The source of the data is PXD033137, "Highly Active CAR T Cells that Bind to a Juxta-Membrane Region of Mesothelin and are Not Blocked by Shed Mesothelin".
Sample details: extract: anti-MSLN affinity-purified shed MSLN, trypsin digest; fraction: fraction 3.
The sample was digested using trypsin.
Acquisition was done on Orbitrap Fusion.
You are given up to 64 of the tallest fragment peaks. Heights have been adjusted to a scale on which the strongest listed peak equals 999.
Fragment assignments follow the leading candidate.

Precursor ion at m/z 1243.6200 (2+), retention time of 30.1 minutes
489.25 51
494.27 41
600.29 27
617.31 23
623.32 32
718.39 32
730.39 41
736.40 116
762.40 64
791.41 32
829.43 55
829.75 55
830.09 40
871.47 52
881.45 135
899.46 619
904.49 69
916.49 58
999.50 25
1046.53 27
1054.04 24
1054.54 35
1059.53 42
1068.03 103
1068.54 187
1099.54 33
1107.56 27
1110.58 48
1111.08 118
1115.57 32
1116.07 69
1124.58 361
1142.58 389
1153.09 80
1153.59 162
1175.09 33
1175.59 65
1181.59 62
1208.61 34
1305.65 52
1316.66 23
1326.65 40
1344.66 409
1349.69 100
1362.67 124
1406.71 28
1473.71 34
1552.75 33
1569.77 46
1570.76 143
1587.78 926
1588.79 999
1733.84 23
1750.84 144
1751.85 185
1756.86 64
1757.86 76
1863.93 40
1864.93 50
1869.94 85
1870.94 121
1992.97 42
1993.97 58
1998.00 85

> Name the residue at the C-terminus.
Tyrosine (Y).

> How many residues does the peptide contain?
21 residues long.

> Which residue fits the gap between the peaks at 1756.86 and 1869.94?
Between the peaks lies a gap of 113.08, matching leucine or isoleucine (L/I), for which the residue mass is 113.08.

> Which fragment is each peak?
489.25: y(4)+, 617.31: y(5)+ +Q, 730.39: y(6)+ +I, 916.49: y(8)+ +SV, 1142.58: y(10)+ +PE, 1305.65: y(11)+ +Y, 1362.67: y(12)+ +G, 1587.78: y(14)+ +PQ, 1750.84: y(15)+ +Y, 1863.93: y(16)+ +L, 1992.97: y(17)+ +E, 1175.09: y(20)++ +KLD, 494.27: b(4)+, 623.32: b(5)+ +E, 736.40: b(6)+ +L, 899.46: b(7)+ +Y, 1124.58: b(9)+ +PQ, 1181.59: b(10)+ +G, 1344.66: b(11)+ +Y, 1570.76: b(13)+ +PE, 1756.86: b(15)+ +SV, 1869.94: b(16)+ +I, 1998.00: b(17)+ +Q, 999.50: b(17)++, 1068.03: b(18)++ +H, 1153.09: b(20)++ +LG, 1473.71: y(13)-NH3+, 1569.77: y(14)-H2O+, 718.39: b(6)-H2O+, 881.45: b(7)-H2O+, 1326.65: b(11)-H2O+, 1552.75: b(13)-H2O+, 1059.53: b(18)-NH3++, 1115.57: b(19)-H2O++, 1116.07: b(19)-NH3++, 871.47: a(7)+, 1316.66: a(11)+, 1068.54: b(18)++ 13C, 1153.59: b(20)++ 13C, 1175.59: y(20)++ 13C, 1588.79: y(14)+ 13C, 1751.85: y(15)+ 13C, 1757.86: b(15)+ 13C, 1864.93: y(16)+ 13C, 1870.94: b(16)+ 13C, 1993.97: y(17)+ 13C

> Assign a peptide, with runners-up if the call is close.
#1 HKLDELYPQGYPESVIQHLGY | confident

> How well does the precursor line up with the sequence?
-0.9 ppm, based on a calculated m/z of 1243.6212.

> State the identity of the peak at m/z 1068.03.
The signal at m/z 1068.03 is annotated b(18)++: the first 18 residues (HKLDELYPQGYPESVIQH), charge 2+.

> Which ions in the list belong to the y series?
y4, y5, y6, y8, y10, y11, y12, y14, y15, y16, y17 and y20.